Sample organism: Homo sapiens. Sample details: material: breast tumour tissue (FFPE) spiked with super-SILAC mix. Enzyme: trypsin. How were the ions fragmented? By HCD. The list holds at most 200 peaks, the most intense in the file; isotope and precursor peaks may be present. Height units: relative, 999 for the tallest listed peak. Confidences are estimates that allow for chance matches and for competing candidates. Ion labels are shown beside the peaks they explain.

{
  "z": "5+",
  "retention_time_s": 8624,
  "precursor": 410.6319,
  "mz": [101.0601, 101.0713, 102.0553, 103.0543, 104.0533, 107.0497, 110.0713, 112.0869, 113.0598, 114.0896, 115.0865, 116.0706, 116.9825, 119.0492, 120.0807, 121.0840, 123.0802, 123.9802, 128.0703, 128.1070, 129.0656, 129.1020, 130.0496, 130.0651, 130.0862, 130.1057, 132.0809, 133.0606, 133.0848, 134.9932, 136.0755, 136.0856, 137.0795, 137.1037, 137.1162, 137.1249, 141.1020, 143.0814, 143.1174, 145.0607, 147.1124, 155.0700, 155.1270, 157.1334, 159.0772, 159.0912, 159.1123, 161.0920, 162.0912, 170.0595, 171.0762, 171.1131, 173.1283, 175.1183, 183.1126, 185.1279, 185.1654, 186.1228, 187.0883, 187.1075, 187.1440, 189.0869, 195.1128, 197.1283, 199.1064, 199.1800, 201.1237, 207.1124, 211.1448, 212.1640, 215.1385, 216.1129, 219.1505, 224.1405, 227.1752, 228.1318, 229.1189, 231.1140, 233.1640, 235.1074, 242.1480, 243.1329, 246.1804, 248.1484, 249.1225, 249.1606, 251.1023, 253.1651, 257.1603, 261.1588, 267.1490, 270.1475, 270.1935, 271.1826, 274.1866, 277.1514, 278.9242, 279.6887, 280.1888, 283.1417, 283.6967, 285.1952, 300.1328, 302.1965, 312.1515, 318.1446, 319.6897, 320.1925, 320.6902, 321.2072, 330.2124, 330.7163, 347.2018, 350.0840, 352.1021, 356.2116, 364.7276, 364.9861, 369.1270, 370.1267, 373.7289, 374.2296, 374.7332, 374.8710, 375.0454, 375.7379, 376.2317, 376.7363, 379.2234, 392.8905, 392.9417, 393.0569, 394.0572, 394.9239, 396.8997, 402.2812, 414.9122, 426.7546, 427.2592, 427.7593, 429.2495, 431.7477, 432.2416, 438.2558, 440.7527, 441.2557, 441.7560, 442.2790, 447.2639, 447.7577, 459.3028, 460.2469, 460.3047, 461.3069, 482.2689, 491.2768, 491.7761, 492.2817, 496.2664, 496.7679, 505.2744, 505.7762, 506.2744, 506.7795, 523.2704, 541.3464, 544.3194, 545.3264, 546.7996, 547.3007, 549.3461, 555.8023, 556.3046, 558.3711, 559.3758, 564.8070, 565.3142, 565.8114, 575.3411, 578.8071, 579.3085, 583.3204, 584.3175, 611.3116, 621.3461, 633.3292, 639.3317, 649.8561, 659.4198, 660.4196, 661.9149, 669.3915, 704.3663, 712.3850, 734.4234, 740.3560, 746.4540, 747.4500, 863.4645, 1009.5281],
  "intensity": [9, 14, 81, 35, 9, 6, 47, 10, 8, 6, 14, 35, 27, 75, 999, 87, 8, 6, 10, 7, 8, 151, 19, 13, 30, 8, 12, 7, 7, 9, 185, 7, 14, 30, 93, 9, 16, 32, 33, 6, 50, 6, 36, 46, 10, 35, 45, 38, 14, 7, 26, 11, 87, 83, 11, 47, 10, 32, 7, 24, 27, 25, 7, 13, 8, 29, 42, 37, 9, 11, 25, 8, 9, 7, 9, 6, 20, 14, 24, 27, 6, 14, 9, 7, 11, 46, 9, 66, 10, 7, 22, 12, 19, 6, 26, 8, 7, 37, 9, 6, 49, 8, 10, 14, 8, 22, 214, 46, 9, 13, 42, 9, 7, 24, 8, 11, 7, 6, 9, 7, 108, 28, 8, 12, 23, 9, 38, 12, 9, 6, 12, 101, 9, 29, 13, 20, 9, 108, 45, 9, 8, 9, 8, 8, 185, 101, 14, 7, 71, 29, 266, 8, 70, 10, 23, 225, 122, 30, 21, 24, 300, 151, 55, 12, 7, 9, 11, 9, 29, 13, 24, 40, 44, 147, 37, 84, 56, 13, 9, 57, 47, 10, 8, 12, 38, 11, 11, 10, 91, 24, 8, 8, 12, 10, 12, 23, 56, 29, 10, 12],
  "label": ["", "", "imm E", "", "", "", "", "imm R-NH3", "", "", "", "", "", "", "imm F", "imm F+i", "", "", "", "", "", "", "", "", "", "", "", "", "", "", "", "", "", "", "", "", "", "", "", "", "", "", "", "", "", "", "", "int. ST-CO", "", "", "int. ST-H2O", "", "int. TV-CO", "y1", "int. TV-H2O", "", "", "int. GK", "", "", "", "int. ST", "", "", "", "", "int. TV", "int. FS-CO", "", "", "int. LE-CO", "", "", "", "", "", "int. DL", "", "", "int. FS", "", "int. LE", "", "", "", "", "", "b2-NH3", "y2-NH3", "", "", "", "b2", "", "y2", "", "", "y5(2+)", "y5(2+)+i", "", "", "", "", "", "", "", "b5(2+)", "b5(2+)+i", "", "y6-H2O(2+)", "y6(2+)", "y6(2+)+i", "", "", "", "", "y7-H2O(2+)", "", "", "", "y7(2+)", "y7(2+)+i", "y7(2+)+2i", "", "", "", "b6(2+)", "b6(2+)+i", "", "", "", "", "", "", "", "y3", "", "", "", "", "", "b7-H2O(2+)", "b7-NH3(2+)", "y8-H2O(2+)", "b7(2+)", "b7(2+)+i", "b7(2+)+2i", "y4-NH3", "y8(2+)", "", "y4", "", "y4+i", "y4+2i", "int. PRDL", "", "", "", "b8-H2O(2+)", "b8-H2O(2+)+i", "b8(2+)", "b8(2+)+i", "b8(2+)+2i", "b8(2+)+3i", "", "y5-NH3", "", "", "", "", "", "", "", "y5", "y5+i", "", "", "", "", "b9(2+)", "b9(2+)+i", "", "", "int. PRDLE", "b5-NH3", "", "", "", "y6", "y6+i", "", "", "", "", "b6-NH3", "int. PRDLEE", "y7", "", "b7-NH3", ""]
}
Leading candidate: IRPRDLEEFFSTVGKVR (99%)
Modified residues: none; Precursor mass error: +3.1 ppm; Intensity explained: 57%; From protein: RNA-binding protein 39 (RBM39, Q14498); Organism: Homo sapiens; Neutral mass: 2048.123 Da